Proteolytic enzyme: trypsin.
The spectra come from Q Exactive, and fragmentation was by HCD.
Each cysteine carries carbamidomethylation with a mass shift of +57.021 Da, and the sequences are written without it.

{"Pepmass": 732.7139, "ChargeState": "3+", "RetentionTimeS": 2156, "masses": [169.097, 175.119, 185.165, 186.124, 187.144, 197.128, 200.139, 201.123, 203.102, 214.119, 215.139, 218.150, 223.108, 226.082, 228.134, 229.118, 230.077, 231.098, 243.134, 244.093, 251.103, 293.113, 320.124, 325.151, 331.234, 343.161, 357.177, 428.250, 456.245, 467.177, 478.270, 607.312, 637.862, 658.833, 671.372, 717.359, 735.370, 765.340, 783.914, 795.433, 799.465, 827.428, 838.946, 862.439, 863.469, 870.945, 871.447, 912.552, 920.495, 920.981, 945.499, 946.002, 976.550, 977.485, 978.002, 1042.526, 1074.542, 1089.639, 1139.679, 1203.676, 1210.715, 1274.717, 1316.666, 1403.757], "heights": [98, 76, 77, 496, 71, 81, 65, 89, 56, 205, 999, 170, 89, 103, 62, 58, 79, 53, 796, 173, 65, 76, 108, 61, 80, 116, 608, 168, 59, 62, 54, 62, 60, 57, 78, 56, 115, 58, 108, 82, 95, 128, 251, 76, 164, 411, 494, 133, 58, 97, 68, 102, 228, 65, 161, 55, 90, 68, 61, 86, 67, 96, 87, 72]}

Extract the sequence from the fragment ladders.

Precursor m/z 732.7139 at 3+ works out to 2195.120 Da neutral mass.

Take water plus a proton (19.018) as the start and read the y series from the C-terminus:
y2 218.150: +199.132 = maybe A + K; order not shown
y3 331.234: +113.084 = L/I
y4 478.270: +147.036 = M(+15.99)
y5 607.312: +129.042 = E
y6 735.370: +128.058 = Q
y7 863.469: +128.099 = K
y8 976.550: +113.081 = L/I
y9 1089.639: +113.089 = L/I
y10 1203.676: +114.037 = N
y11 1274.717: +71.041 = A
y12 1403.757: +129.040 = E
From the last y ion up to MH+: 792.37 = an unassigned stretch

b series | from N-terminus | start H+ (1.007):
b2 243.134: +242.127 = maybe E + L/I, or K + N; order not shown
b3 357.177: +114.043 = N
b4 456.245: +99.068 = V

Across the two ladders, b 456.245 to the complement of y 1403.757: 337.13 = an unassigned stretch

Sequence with mass gaps: [242.127]NV[337.13]EANLLKQEM[Oxidation]L[199.132]. Each L may be isoleucine.

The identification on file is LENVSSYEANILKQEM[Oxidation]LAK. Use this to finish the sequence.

LE weighs 242.127, for the gap of 242.127.
SSY weighs 337.127, for the gap of 337.13.
AK weighs 199.132, for the gap of 199.132.
Calculated mass 2195.114 Da; observed 2195.120 Da.

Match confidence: very strong, 99%
Fragment matches: {"186.124": "int(NV-CO)", "200.139": "y2-H2O", "201.123": "y2-NH3", "214.119": "int(NV)", "215.139": "a2", "218.150": "y2", "223.108": "int(SY-CO)", "226.082": "int(EN-H2O)", "228.134": "int(NI)", "243.134": "b2", "244.093": "int(EN)", "251.103": "int(SY)", "293.113": "int(YE)", "325.151": "int(ENV-H2O)", "331.234": "y3", "343.161": "int(ENV)", "357.177": "b3", "428.250": "a4", "456.245": "b4", "467.177": "int(SSYE)", "478.270": "y4", "607.312": "y5", "637.862": "y11++", "671.372": "y6-CH4SO", "717.359": "y6-H2O", "735.370": "y6", "783.914": "y13++", "795.433": "y14-CH4SO++", "799.465": "y7-CH4SO", "827.428": "y14++", "838.946": "y15-CH4SO++", "862.439": "y15-NH3++", "863.469": "y7", "870.945": "y15++", "871.447": "y15++ isotope", "912.552": "y8-CH4SO", "976.550": "y8", "1089.639": "y9", "1139.679": "y10-CH4SO", "1203.676": "y10", "1210.715": "y11-CH4SO", "1274.717": "y11", "1403.757": "y12"}